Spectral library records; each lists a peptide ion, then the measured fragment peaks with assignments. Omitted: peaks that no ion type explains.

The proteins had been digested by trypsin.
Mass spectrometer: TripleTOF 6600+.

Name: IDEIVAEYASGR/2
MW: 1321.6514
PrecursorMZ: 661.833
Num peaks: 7
358.1544 43 b(3)
390.2090 29 y(4)
682.3207 29 y(6)
753.3436 100 y(7)
852.4162 86 y(8)
965.5141 29 y(9)
1094.5643 57 y(10)
Chance of being right: 0.99